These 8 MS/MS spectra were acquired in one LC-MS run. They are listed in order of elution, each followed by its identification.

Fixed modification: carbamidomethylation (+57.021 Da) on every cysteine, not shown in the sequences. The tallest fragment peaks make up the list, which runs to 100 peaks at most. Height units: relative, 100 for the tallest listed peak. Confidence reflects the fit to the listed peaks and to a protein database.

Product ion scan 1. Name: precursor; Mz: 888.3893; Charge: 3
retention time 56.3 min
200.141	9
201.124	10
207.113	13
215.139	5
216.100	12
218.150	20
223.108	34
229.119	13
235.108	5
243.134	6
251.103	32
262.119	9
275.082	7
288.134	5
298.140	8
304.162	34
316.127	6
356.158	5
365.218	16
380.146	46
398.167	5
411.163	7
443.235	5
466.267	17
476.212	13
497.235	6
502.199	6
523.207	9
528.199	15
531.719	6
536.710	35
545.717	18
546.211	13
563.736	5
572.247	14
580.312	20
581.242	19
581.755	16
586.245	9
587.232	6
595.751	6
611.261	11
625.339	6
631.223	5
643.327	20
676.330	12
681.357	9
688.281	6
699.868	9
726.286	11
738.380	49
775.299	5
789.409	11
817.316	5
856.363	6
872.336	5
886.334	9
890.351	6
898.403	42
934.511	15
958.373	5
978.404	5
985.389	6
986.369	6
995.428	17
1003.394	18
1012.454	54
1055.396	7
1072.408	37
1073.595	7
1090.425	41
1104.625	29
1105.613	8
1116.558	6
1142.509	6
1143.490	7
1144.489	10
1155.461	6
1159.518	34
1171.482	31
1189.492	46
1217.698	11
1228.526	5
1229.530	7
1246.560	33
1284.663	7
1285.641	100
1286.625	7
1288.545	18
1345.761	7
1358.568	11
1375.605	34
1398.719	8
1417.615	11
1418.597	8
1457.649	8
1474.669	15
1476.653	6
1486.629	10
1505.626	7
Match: WETGHDYNSVVESFNCGTNTFAK (0.99)
Ion assignments: y9 = 1012.45, y7 = 738.38, b10 = 1189.49, y8 = 898.40, b9 = 1090.43, b9-18 = 1072.41, b9-18^2 = 536.71, y10 = 1159.52, y12 = 1375.61, y11 = 1246.56, b10-18 = 1171.48, y5 = 580.31, y2 = 218.15, b11 = 1288.55, b9^2 = 545.72, b8 = 1003.39, y9-17 = 995.43, y4 = 466.27, y3 = 365.22, y13 = 1474.67, internal-SF-28 = 207.11, internal-VE = 229.12, internal-TN = 216.10, b6 = 726.29, b12 = 1417.62, b5 = 611.26, y12-17 = 1358.57, b13-18 = 1486.63, y2-17 = 201.12, b10-18^2 = 586.25, y2-18 = 200.14, internal-FN = 262.12, y6 = 681.36, y13-17 = 1457.65, internal-NC = 275.08, y11-17 = 1229.53, internal-TGHD = 411.16, y10-17 = 1142.51, b8-17 = 986.37, b8-18 = 985.39, b8^2 = 502.20, b2 = 316.13, a2 = 288.13, y11-18 = 1228.53, internal-SF = 235.11

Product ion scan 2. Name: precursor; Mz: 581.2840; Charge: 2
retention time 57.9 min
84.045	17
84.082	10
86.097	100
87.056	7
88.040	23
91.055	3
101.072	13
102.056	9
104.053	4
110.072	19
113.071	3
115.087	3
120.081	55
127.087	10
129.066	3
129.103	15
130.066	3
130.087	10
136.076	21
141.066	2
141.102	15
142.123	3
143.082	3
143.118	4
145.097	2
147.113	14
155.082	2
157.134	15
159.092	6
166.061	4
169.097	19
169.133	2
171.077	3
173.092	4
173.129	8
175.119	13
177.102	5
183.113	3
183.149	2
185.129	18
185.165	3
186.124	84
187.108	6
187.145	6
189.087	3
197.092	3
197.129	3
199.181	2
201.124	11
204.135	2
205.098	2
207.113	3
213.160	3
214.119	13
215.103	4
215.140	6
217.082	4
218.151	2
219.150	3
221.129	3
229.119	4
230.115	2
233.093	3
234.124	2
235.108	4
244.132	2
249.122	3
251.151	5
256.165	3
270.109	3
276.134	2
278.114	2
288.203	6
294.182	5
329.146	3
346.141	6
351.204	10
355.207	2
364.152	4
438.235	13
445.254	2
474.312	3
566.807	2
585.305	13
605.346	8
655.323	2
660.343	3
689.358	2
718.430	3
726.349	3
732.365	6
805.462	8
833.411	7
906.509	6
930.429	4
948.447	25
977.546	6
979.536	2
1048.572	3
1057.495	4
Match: NVDTFFSGFK (0.99)
Ion assignments: a2 = 186.12, immonium F = 120.08, y8 = 948.45, immonium D = 88.04, y1-18 = 129.10, y1 = 147.11, y5 = 585.31, b2 = 214.12, y4 = 438.24, immonium K-17 = 84.08, y1-17 = 130.09, y3 = 351.20, a1 = 87.06, internal-DTF-18 = 346.14, y6 = 732.37, y2 = 294.18, internal-DTF = 364.15, y8-18 = 930.43, b2-17 = 197.09, b3 = 329.15

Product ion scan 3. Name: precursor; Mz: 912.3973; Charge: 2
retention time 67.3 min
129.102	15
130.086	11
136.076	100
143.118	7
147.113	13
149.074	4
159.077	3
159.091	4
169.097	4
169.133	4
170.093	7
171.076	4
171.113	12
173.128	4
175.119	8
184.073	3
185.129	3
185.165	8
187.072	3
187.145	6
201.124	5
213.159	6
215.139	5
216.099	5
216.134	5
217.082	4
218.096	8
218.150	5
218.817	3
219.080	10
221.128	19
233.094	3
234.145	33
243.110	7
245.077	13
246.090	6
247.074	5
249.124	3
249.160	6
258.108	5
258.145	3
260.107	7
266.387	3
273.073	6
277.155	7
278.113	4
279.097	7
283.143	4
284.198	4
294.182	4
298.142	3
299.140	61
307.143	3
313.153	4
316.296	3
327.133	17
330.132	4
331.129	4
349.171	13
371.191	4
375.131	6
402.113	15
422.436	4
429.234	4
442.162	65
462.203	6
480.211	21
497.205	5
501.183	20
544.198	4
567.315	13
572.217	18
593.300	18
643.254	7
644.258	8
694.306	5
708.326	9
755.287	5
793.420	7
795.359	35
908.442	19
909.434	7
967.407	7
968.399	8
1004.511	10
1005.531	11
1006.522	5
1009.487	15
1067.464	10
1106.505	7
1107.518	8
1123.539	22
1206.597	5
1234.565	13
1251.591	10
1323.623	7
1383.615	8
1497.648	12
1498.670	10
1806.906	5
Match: YYDMQNTISDIMDSK (0.99)
Ion assignments: immonium Y = 136.08, b3 = 442.16, a2 = 299.14, y7 = 795.36, y2 = 234.15, y10 = 1123.54, y4 = 480.21, y8 = 908.44, y5 = 593.30, b2 = 327.13, y9 = 1009.49, y1-18 = 129.10, y11-17 = 1234.57, y1 = 147.11, y3 = 349.17, y13 = 1497.65, y1-17 = 130.09, y11 = 1251.59, internal-DM-28 = 219.08, y6 = 708.33, y10-17 M+1 = 1107.52, internal-YD = 279.10, internal-MQ = 260.11, y10-17 = 1106.51, internal-QN = 243.11, internal-DMQ = 375.13, internal-TI-28 = 187.15, y4-18 = 462.20, internal-NT = 216.10, y2-18 = 216.13, internal-DM = 247.07, internal-IS = 201.12, internal-TI = 215.14, internal-ISDI = 429.23, internal-IS-28 = 173.13

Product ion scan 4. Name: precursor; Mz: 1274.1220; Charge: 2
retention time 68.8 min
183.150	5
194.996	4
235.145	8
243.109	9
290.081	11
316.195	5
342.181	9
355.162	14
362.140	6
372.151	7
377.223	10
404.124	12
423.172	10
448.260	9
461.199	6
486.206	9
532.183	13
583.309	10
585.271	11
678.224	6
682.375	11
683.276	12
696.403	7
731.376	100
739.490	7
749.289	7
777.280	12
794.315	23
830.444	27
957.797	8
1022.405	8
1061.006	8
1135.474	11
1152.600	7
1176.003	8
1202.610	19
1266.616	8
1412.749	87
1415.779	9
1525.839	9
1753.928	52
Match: VYCENQPMLPIGLSDVPGEAMVK (0.90)
Ion assignments: y7 = 731.38, y14 = 1412.75, y17 = 1753.93, y8 = 830.44, b6 = 794.32, y12 = 1202.61, internal-PGEA = 355.16, internal-CENQ = 532.18, b6-17 = 777.28, internal-CEN = 404.12, internal-CE = 290.08, internal-PGEAMV = 585.27, b3 = 423.17, y3 = 377.22, internal-PIGLSD = 583.31, y4 = 448.26, internal-NQ = 243.11, y15 = 1525.84, internal-PGEAM = 486.21, b8 = 1022.41, a2 = 235.15, internal-ENQ = 372.15

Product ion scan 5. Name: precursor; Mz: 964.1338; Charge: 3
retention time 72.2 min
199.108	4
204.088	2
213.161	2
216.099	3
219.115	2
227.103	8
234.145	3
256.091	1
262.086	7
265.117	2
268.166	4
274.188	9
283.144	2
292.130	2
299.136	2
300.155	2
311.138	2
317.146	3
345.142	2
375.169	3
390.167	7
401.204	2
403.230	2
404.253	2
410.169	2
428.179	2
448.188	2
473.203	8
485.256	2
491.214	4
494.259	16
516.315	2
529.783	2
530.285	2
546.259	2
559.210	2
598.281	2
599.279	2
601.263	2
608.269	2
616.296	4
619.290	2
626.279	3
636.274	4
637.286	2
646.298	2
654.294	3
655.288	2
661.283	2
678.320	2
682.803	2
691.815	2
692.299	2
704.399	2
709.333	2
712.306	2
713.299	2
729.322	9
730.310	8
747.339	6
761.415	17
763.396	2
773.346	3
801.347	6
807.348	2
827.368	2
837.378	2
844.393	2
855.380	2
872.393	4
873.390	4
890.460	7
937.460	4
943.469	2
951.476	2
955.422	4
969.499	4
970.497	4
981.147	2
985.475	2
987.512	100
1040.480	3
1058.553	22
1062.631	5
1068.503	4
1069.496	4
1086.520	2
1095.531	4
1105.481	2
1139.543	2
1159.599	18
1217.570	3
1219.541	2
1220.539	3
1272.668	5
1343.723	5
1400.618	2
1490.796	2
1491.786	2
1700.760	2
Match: GIETNTMPEYTYFALTAPEGSTIEVR (0.99)
Ion assignments: y9 = 987.51, y10 = 1058.55, y11 = 1159.60, y7 = 761.42, y9^2 = 494.26, y2 = 274.19, b7-18 = 729.32, internal-PE = 227.10, b7-17 = 730.31, y8 = 890.46, internal-PEY = 390.17, internal-PEYTYF = 801.35, b7 = 747.34, y12 = 1272.67, y13 = 1343.72, b6 = 616.30, y9-17 = 970.50, internal-PE-28 = 199.11, internal-PEYT = 491.21, b9-18 = 955.42, y9-18 = 969.50, internal-TN = 216.10, internal-TNT = 317.15, internal-YT = 265.12, b8 = 844.39, y14 = 1490.80, internal-TNTM = 448.19, internal-TNT-18 = 299.14, y10^2 M+1 = 530.29, b6-18 = 598.28, b12 = 1400.62, b3 = 300.16, b11-18 = 1219.54, y10^2 = 529.78, internal-YF-28 = 283.14, y6 = 704.40, internal-ETN = 345.14, internal-FA = 219.12, b8-17 = 827.37, internal-YF = 311.14, b4 = 401.20, y9-18^2 = 485.26, y3 = 403.23, y4 = 516.32

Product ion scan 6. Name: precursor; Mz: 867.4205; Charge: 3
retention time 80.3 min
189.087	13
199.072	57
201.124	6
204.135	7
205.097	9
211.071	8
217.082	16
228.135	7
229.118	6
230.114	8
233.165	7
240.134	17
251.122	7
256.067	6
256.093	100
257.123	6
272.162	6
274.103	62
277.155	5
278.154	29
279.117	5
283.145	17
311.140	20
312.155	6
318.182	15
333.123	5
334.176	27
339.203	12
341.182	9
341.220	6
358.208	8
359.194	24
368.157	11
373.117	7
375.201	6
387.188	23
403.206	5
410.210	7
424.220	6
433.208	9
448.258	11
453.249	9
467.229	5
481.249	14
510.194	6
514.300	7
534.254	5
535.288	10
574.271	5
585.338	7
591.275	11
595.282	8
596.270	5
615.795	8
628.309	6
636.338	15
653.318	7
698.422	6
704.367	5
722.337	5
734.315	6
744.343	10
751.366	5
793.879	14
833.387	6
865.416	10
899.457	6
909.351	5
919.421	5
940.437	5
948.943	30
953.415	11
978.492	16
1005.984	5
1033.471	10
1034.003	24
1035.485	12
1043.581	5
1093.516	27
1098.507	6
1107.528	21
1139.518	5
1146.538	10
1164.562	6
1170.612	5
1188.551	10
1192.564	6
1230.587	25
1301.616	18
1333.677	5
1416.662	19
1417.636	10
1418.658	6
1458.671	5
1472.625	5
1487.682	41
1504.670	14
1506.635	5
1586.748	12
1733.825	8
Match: DTGLFGIYFVADAHDLNDTSGIMK (0.99)
Ion assignments: b3-18 = 256.09, b3 = 274.10, b2-18 = 199.07, y14 = 1487.68, y17^2 = 948.94, y2 = 278.15, y10 = 1093.52, internal-GIY = 334.18, y11 = 1230.59, a4 = 359.19, y19^2 = 1034.00, b4 = 387.19, y20^2 = 1107.53, internal-YF = 311.14, y12 = 1301.62, internal-YF-28 = 283.15, b2 = 217.08, y9 = 978.49, internal-GLF = 318.18, y6 = 636.34, y15^2 = 793.88, a2 = 189.09, y15 = 1586.75, y4 = 448.26, b6 = 591.28, b19^2 = 1033.47, y14^2 = 744.34, y8 = 865.42, y5 = 535.29, y8^2 = 433.21, internal-FG = 205.10, y16 = 1733.83, y11^2 = 615.80, internal-YFV = 410.21, internal-LN = 228.14, internal-IYF = 424.22, internal-DL-28 = 201.12, internal-DL = 229.12, internal-GLFG = 375.20, internal-TGL = 272.16, y17-17^2 = 940.44, b5 = 534.25, internal-IY = 277.16, b7 = 704.37, y7 = 751.37

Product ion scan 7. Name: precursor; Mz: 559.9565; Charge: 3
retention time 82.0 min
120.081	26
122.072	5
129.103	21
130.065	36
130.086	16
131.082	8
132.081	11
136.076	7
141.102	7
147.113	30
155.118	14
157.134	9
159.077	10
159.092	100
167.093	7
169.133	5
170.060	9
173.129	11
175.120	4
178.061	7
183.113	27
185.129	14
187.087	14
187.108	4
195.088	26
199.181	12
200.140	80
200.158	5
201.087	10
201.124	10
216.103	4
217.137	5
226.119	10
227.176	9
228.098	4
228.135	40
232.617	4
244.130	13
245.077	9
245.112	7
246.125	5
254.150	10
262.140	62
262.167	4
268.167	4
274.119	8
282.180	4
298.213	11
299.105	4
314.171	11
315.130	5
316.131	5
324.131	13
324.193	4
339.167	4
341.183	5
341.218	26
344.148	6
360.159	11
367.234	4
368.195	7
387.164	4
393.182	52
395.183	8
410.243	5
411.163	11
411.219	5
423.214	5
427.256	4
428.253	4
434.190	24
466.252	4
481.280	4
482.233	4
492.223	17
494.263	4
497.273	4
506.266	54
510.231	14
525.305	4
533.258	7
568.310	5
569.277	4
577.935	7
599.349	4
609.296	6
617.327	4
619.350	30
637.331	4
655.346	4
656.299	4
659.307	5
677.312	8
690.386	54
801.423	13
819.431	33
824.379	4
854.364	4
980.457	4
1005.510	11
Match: NLLSASSWEALLMDK (0.99)
Ion assignments: immonium W = 159.09, a2 = 200.14, y2 = 262.14, y4 = 506.27, y6 = 690.39, y3 = 393.18, b2 = 228.14, y7 = 819.43, y5 = 619.35, y1 = 147.11, internal-LS-18 = 183.11, b3 = 341.22, y1-18 = 129.10, y1-17 = 130.09, internal-AL = 185.13, y7-18 = 801.42, y2-18 = 244.13, internal-LL-28 = 199.18, internal-LMD = 360.16, y8 = 1005.51, internal-ALL = 298.21, internal-EAL = 314.17, internal-LS-28 = 173.13, internal-LS = 201.12, internal-SA = 159.08, internal-EA = 201.09, internal-LL = 227.18, internal-AL-28 = 157.13, internal-SW = 274.12, internal-SA-28 = 131.08, y2-17 = 245.11, internal-SW-28 = 246.13, b6-18 = 568.31, b4-18 = 410.24, internal-WE = 316.13, b3-17 = 324.19, b5-18 = 481.28, b4 = 428.25, b7-18 = 655.35, internal-EALL = 427.26

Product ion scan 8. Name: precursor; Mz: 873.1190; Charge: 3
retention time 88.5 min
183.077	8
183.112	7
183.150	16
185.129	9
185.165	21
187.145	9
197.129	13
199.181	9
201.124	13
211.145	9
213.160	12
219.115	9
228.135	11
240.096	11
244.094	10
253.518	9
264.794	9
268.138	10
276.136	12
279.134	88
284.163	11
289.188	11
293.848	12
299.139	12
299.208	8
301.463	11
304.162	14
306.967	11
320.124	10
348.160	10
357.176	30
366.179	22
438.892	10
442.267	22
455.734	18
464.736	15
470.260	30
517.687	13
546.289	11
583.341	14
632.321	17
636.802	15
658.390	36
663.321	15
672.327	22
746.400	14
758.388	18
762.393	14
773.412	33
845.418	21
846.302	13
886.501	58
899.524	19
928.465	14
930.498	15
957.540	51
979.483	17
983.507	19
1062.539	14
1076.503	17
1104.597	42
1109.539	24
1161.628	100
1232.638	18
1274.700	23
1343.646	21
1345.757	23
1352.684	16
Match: QHNIGPPTTYYAIGFALDQLLER (0.99)
Ion assignments: y10 = 1161.63, y7 = 886.50, y8 = 957.54, y9 = 1104.60, y5 = 658.39, y6 = 773.41, y8-18^2 = 470.26, internal-LDQ = 357.18, b10 = 1109.54, y12 = 1345.76, y11 = 1274.70, b12^2 = 672.33, b8 = 845.42, b12 = 1343.65, b9-18^2 = 464.74, b12-18^2 = 663.32, b11^2 = 636.80, y2 = 304.16, y13-17^2 = 746.40, b9-18 = 928.47, internal-GFA = 276.14, internal-NI = 228.14, internal-DQ = 244.09, internal-AI = 185.13, internal-FA = 219.12

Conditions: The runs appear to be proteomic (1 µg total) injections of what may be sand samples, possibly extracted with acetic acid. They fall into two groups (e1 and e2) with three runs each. The digest was prepared with trypsin. Fragment ions were generated by HCD.